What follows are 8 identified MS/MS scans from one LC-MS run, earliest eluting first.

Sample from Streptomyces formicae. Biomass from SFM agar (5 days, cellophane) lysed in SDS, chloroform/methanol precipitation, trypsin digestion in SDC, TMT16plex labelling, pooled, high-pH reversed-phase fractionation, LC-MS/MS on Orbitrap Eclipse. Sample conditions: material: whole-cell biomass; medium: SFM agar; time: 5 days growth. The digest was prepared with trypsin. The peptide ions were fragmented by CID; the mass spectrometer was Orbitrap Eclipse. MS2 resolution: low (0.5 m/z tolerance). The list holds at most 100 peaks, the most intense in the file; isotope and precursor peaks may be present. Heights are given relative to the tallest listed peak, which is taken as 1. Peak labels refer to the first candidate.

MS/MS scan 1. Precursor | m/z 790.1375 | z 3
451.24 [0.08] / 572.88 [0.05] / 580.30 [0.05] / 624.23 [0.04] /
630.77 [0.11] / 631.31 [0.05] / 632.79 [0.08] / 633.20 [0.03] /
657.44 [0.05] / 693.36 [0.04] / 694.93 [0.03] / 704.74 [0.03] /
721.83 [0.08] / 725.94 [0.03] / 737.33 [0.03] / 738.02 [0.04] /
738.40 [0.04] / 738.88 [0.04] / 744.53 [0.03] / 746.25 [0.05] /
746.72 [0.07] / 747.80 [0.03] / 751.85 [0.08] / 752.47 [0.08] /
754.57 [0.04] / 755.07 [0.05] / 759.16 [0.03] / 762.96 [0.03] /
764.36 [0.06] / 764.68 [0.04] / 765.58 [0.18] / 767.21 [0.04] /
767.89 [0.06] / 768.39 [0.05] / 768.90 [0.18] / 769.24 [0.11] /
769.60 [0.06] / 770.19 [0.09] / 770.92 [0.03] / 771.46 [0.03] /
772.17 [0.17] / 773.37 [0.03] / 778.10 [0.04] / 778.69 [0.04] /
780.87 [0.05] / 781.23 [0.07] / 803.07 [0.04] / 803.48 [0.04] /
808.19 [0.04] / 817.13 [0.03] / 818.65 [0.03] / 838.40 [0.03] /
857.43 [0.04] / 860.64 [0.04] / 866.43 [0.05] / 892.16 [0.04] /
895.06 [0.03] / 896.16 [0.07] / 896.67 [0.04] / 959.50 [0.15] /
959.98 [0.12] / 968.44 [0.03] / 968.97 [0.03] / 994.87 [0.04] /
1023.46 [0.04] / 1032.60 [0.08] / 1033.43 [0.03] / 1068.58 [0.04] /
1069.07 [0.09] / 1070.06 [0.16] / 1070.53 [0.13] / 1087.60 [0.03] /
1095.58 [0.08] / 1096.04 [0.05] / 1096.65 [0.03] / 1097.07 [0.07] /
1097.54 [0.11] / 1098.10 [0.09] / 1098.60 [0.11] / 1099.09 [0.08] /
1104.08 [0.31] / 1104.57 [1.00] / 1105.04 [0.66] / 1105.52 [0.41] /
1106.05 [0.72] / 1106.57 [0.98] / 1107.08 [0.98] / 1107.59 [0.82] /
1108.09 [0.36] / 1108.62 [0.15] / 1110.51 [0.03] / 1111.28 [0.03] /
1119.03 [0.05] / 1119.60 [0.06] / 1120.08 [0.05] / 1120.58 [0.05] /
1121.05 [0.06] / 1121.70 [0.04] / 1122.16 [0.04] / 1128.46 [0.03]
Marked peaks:
451.24 → y1
580.30 → y2
693.36 → y3
764.36 → y4
1104.57 → y7
630.77 → y8++
866.43 → b2
632.79 → b5++
959.50 → b11++
Sequence: (tmtpro)-K(tmtpro)ELERPNEAIEK(tmtpro) [0.90]
Explained intensity: 14%
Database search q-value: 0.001
Source protein: Deacetylase (Secreted protein) (KY5_6402c, A0A291QHY7)
Residues: 154-165
Protein's organism: Streptomyces formicae
Order taken from the database: K1-E2, L3-E4, P6-E8

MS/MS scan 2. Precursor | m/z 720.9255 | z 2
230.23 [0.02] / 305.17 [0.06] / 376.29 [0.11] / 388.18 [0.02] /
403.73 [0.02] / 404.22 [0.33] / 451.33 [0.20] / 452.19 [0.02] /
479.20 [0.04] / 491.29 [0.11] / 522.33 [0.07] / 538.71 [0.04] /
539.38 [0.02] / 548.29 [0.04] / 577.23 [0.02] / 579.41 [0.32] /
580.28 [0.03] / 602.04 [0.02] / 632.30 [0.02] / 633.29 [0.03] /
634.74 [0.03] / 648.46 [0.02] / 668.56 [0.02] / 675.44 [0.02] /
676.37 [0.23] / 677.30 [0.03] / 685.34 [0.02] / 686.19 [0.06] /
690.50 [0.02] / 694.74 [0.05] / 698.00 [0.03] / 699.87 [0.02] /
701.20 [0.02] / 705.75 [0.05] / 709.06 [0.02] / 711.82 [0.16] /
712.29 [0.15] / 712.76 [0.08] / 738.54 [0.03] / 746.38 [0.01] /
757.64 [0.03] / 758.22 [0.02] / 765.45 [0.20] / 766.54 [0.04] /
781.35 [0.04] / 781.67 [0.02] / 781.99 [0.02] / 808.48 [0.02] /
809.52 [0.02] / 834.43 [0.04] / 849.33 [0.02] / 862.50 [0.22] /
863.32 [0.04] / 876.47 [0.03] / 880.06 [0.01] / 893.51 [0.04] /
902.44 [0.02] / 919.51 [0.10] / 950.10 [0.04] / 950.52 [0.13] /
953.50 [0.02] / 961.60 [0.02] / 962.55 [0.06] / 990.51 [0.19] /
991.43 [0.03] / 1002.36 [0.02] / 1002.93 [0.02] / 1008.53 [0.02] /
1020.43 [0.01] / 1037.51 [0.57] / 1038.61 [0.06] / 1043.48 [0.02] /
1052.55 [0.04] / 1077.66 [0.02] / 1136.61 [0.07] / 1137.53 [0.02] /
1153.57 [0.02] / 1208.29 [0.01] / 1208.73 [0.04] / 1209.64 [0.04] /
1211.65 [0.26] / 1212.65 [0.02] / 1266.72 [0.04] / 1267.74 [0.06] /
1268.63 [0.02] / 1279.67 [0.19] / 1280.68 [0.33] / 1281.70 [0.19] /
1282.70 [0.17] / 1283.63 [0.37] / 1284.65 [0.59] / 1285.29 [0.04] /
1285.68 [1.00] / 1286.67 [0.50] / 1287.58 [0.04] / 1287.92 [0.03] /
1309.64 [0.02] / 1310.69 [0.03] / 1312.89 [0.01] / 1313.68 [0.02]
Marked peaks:
451.33 → y1
522.33 → y2
579.41 → y3
765.45 → y4
893.51 → y5
950.52 → y6
1037.51 → y7
404.22 → b1
491.29 → b2
548.29 → b3
676.37 → b4
862.50 → b5
919.51 → b6
990.51 → b7
876.47 → y5-NH3
376.29 → a1
834.43 → a5
962.55 → a7
711.82 → prec-H2O++
452.19 → y1 isotope
580.28 → y3 isotope
677.30 → b4 isotope
766.54 → y4 isotope
863.32 → b5 isotope
991.43 → b7 isotope
1038.61 → y7 isotope
Sequence: (tmtpro)-VSGQWGAK(tmtpro) [0.99]
Explained intensity: 38%
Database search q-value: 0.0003
Source protein: DUF4097 domain-containing protein (KY5_5408c, A0A291QFY3)
Residues: 232-239
Protein's organism: Streptomyces formicae
Order taken from the database: none

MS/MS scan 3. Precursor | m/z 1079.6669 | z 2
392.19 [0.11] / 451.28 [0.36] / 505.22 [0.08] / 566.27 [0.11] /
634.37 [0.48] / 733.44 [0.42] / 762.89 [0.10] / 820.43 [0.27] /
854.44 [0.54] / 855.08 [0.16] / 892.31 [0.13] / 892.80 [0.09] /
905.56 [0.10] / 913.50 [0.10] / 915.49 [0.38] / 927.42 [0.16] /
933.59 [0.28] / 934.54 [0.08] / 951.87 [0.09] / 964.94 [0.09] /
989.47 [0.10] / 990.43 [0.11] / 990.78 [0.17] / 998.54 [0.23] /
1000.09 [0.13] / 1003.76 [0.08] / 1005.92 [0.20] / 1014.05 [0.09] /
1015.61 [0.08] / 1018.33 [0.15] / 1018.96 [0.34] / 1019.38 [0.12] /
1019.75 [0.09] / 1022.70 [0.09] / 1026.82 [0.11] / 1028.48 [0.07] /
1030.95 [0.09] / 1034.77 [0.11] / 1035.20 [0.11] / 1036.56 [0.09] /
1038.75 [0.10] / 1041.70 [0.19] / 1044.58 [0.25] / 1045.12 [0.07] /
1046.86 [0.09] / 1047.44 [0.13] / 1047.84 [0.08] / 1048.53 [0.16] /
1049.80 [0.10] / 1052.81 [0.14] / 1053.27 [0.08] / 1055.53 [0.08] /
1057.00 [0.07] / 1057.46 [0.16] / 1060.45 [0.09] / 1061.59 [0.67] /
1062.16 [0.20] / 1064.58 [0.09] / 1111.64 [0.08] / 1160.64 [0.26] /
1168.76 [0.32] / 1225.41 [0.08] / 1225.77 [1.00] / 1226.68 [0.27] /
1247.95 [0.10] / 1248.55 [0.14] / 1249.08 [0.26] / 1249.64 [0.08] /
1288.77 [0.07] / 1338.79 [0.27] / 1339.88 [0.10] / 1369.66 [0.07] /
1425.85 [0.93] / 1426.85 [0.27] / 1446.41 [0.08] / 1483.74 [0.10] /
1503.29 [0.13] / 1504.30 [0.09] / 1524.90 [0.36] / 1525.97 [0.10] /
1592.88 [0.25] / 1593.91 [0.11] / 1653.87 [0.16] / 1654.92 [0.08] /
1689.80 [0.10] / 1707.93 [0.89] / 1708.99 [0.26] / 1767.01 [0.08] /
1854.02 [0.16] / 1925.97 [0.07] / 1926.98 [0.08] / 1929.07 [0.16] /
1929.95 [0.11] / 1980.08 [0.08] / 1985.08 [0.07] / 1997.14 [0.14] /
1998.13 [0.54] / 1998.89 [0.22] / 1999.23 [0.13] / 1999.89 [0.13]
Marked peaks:
451.28 → y1
566.27 → y2
998.54 → y3
1111.64 → y4
1168.76 → y5
1225.77 → y6
1338.79 → y7
1425.85 → y8
1524.90 → y9
762.89 → y9++
1653.87 → y10
1767.01 → y11
392.19 → b1
505.22 → b2
634.37 → b3
733.44 → b4
820.43 → b5
933.59 → b6
990.43 → b7
1047.44 → b8
1160.64 → b9
1592.88 → b10
1707.93 → b11
854.44 → b11++
915.49 → b6-H2O
905.56 → a6
934.54 → b6 isotope
1226.68 → y6 isotope
1339.88 → y7 isotope
1426.85 → y8 isotope
1525.97 → y9 isotope
1593.91 → b10 isotope
1654.92 → y10 isotope
1708.99 → b11 isotope
Sequence: (tmtpro)-SLEVSLGGLK(tmtpro)DK(tmtpro) [0.99]
Explained intensity: 52%
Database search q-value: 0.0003
Source protein: Outer membrane stress sensor protease DegS (KY5_2774, A0A291Q840)
Residues: 802-813
Protein's organism: Streptomyces formicae
Order taken from the database: none

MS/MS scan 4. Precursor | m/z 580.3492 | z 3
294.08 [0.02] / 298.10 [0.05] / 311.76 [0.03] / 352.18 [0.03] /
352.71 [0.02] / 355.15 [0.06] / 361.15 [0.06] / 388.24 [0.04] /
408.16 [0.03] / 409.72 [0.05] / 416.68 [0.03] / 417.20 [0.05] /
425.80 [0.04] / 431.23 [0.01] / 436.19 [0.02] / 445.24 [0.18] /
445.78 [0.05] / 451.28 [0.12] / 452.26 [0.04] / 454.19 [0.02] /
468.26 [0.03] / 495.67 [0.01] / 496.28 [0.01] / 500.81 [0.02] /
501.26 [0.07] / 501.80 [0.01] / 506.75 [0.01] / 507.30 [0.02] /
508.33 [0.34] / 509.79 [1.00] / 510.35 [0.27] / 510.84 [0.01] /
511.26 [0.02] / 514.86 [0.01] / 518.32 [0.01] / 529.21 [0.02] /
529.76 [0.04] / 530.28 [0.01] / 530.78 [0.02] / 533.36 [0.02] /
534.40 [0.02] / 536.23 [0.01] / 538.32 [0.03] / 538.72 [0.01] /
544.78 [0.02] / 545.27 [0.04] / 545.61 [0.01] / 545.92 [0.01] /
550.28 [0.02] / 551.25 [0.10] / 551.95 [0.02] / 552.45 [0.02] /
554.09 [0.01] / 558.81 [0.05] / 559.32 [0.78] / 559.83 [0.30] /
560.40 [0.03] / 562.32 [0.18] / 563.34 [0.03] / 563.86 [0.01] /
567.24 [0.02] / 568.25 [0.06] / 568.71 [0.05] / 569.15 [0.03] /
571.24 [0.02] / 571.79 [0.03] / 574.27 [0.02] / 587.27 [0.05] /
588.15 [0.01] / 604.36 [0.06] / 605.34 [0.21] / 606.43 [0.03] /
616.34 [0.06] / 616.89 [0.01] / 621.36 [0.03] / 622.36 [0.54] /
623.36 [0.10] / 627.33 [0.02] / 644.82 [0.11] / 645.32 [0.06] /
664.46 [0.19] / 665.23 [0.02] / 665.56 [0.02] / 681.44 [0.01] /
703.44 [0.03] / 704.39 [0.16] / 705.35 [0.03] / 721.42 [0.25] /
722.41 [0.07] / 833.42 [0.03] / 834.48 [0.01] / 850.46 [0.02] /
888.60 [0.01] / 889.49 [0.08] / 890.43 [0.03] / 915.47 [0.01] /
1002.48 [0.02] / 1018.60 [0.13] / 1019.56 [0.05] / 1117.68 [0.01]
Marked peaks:
451.28 → y1
508.33 → y2
622.36 → y3
425.80 → y5++
538.32 → y8++
551.25 → b2
664.46 → b3
409.72 → b5++
889.49 → b6
445.24 → b6++
559.32 → b8++
616.34 → b9++
604.36 → y3-H2O
605.34 → y3-NH3
704.39 → y4-NH3
509.79 → y7++ or b7++
644.82 → b10++ or y10++
721.42 → y4 or b4
1018.60 → y7 or b7
606.43 → y3-NH3 isotope
623.36 → y3 isotope
705.35 → y4-NH3 isotope
890.43 → b6 isotope
Sequence: (tmtpro)-FVLGPAEVNGK(tmtpro) [0.99]
Explained intensity: 63%
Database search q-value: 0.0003
Source protein: Protein translocase subunit SecD (secD, A0A291Q484)
Residues: 265-275
Protein's organism: Streptomyces formicae
Order taken from the database: F1-V2, G4-P5, E7-V8

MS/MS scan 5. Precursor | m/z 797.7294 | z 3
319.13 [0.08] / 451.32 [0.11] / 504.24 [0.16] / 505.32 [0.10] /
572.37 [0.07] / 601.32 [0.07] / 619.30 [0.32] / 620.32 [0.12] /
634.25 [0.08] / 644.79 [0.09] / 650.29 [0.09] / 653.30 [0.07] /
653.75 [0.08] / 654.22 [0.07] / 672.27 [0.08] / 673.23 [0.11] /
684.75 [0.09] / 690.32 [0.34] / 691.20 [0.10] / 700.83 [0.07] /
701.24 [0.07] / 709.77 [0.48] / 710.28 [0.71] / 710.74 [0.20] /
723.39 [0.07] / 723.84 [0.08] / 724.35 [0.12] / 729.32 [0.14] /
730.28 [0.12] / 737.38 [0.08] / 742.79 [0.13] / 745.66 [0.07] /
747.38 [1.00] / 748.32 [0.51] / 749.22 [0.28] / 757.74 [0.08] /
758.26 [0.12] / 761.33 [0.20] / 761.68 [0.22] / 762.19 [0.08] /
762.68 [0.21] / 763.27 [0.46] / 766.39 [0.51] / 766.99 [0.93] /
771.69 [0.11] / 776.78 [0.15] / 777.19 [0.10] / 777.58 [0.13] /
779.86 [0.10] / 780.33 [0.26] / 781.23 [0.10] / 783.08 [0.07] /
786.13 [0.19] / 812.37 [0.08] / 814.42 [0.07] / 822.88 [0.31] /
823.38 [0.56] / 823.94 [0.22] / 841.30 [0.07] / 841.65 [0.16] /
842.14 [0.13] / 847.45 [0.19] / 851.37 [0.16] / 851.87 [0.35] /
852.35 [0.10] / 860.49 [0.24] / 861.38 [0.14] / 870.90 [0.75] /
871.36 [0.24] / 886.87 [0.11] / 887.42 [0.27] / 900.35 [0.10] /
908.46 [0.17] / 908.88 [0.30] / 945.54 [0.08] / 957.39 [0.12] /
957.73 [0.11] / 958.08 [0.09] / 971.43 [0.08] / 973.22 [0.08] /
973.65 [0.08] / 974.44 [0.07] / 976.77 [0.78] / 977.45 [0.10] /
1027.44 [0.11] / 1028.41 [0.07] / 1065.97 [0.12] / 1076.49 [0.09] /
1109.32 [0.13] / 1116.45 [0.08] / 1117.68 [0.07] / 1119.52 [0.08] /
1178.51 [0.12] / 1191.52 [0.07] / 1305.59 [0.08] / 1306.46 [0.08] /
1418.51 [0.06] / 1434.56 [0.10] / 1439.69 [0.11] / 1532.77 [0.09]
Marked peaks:
319.13 → y3
504.24 → y5
619.30 → y6
690.32 → y7
747.38 → y8
860.49 → y9
973.65 → y10
841.30 → y17++
654.22 → b3
812.37 → b5
1027.44 → b8
1305.59 → b10
653.30 → b10++
1418.51 → b11
710.28 → b11++
766.39 → b12++
823.38 → b13++
851.87 → b14++
887.42 → b15++
973.22 → b17++
1065.97 → b19++
1109.32 → b20++
672.27 → y7-H2O
673.23 → y7-NH3
729.32 → y8-H2O
700.83 → b11-H2O++
620.32 → y6 isotope
691.20 → y7 isotope
748.32 → y8 isotope
861.38 → y9 isotope
1028.41 → b8 isotope
1306.46 → b10 isotope
Sequence: (tmtpro)-FSDGTSGAYDLLIGADGQGSR [0.99]
Explained intensity: 38%
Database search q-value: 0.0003
Source protein: FAD-binding domain-containing protein (KY5_7557, A0A291QMA7)
Residues: 150-170
Protein's organism: Streptomyces formicae
Order taken from the database: F1-D3, S6-A8, Y9-D10

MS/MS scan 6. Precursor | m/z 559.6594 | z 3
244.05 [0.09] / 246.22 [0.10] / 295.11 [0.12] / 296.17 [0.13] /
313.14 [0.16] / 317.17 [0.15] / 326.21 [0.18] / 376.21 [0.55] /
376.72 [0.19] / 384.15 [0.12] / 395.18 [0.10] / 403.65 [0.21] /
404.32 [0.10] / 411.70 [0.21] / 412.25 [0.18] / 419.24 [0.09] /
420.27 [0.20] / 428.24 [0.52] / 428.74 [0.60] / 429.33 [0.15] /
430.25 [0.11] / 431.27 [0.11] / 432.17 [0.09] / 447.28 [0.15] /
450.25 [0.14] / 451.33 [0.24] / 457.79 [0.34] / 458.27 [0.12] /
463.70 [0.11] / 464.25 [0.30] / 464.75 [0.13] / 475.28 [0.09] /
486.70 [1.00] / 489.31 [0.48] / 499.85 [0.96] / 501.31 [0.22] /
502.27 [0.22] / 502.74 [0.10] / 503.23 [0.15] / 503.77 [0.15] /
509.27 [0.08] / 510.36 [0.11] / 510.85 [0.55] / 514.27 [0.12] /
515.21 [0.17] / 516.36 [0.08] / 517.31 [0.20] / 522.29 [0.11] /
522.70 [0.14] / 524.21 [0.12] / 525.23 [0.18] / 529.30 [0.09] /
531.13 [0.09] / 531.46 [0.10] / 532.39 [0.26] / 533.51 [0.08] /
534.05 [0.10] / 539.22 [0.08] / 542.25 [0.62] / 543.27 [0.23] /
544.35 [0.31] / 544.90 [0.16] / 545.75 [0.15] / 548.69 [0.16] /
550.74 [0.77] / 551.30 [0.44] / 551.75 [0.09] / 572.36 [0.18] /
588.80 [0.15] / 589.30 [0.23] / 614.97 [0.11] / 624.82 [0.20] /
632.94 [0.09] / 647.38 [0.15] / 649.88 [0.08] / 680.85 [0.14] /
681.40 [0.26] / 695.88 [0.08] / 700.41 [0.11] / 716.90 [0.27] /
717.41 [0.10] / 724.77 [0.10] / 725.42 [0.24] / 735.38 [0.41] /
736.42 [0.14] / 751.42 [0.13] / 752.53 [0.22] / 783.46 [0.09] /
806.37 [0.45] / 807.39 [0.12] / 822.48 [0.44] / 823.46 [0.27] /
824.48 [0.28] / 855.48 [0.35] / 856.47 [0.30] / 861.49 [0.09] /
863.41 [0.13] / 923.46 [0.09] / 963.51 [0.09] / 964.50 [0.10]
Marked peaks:
246.22 → y2
317.17 → y3
501.31 → y5
572.36 → y6
855.48 → y9
428.74 → y9++
420.27 → b1
751.42 → b4
822.48 → b5
503.77 → b7++
588.80 → b9++
680.85 → b11++
544.35 → b8-H2O++
823.46 → b5 isotope
Sequence: (tmtpro)-DLFAAPSVAALAAR [0.90]
Explained intensity: 16%
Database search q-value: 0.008
Source protein: Siderophore biosynthesis non-ribosomal peptide synthetase modules, Bacillibactin synthetase component F (KY5_0487c, A0A291Q1Y7)
Residues: 218-231
Protein's organism: Streptomyces formicae
Order taken from the database: L2-A4, P6-S7, A10-L11, A13-R14

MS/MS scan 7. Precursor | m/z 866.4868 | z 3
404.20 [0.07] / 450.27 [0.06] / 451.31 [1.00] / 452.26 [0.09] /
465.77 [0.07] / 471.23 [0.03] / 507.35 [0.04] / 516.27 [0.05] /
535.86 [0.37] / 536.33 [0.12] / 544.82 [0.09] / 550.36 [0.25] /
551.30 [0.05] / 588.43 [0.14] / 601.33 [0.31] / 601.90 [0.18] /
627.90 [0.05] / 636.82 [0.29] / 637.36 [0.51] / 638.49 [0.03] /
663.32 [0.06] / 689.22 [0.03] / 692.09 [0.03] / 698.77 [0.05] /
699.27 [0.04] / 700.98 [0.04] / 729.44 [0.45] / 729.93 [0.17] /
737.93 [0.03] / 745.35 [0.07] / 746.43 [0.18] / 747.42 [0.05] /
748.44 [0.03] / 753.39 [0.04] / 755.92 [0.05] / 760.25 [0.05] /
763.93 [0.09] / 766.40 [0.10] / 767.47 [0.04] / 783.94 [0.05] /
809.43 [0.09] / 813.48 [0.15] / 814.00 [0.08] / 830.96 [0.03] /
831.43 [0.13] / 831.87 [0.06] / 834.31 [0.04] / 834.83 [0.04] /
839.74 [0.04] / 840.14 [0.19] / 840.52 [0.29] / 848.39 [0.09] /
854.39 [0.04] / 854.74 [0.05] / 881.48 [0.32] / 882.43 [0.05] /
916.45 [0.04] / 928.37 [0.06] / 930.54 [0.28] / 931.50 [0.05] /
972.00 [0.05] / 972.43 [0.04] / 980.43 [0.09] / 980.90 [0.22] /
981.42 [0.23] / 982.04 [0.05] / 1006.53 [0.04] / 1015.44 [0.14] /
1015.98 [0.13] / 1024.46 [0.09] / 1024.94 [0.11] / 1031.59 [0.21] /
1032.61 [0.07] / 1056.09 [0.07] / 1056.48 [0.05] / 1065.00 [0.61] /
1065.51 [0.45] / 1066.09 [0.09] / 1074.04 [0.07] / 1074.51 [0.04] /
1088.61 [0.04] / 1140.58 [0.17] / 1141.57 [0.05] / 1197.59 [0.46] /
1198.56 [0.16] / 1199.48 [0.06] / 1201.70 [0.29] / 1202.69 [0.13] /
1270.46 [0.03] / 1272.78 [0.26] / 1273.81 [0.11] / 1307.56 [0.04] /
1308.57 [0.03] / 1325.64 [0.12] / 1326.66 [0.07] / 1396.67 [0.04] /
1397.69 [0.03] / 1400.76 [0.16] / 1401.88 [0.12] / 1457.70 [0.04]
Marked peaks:
451.31 → y1
550.36 → y2
637.36 → y3
766.40 → y4
881.48 → y5
980.43 → y6
1140.58 → y7
1197.59 → y8
1325.64 → y9
663.32 → y9++
1396.67 → y10
783.94 → y12++
404.20 → b1
588.43 → b3
746.43 → b5
930.54 → b7
1031.59 → b8
1088.61 → b9
544.82 → b9++
1201.70 → b10
601.33 → b10++
1272.78 → b11
636.82 → b11++
1400.76 → b12
700.98 → b12++
729.44 → b13++
809.43 → b14++
916.45 → b16++
981.42 → b17++
1024.94 → b18++
1074.04 → b19++
1065.00 → b19-H2O++
452.26 → y1 isotope
551.30 → y2 isotope
638.49 → y3 isotope
747.42 → b5 isotope
767.47 → y4 isotope
882.43 → y5 isotope
931.50 → b7 isotope
1032.61 → b8 isotope
1141.57 → y7 isotope
1198.56 → y8 isotope
1202.69 → b10 isotope
1273.81 → b11 isotope
1326.66 → y9 isotope
1397.69 → y10 isotope
1401.88 → b12 isotope
Sequence: (tmtpro)-VAISALATGLAQGC(cam)VDESVK(tmtpro) [0.99]
Explained intensity: 64%
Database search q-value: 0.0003
Source protein: Isovaleryl-CoA dehydrogenase (KY5_2919, A0A291Q8X0)
Residues: 247-266
Protein's organism: Streptomyces formicae
Order taken from the database: A2-I3, S4-A5, L6-A7

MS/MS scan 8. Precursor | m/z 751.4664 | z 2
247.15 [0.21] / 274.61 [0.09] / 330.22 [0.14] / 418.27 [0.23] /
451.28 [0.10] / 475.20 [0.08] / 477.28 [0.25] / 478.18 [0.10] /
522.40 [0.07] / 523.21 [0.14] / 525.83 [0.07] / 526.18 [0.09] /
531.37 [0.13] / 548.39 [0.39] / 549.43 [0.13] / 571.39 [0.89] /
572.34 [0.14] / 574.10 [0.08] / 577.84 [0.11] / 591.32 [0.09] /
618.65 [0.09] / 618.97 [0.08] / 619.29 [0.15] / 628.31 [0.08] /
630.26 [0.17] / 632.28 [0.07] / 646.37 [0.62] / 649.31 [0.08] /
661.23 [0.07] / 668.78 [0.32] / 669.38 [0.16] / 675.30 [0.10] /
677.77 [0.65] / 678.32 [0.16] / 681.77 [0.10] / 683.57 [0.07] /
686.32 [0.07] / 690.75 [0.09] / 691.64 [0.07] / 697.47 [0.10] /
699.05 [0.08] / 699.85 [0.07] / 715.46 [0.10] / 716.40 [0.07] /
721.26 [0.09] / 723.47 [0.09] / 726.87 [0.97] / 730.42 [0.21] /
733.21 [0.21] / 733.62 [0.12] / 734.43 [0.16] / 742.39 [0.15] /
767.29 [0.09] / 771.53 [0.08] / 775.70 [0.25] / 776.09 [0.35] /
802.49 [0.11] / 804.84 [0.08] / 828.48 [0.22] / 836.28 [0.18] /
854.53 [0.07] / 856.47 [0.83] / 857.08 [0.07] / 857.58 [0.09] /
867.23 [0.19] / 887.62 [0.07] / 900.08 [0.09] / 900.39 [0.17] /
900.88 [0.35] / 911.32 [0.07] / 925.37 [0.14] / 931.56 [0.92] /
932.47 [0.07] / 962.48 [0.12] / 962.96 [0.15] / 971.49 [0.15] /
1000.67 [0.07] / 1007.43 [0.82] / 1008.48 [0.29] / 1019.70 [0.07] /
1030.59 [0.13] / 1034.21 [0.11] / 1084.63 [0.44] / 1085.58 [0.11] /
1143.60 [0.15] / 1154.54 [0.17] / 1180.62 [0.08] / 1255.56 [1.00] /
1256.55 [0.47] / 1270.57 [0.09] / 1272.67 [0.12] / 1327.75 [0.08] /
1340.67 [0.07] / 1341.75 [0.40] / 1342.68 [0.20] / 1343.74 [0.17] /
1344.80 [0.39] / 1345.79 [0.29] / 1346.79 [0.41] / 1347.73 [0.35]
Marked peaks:
571.39 → y5
686.32 → y6
856.47 → y8
971.49 → y9
1084.63 → y10
418.27 → b1
531.37 → b2
646.37 → b3
931.56 → b6
1030.59 → b7
1143.60 → b8
1327.75 → b10
669.38 → y6-NH3
628.31 → b3-H2O
742.39 → prec-H2O++
572.34 → y5 isotope
932.47 → b6 isotope
1085.58 → y10 isotope
Sequence: (tmtpro)-LLDGLDVLIAR [0.99]
Explained intensity: 26%
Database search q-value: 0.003
Source protein: HTH tetR-type domain-containing protein (KY5_3600, A0A291QAN9)
Residues: 240-250
Protein's organism: Streptomyces formicae
Order taken from the database: G4-L5, I9-A10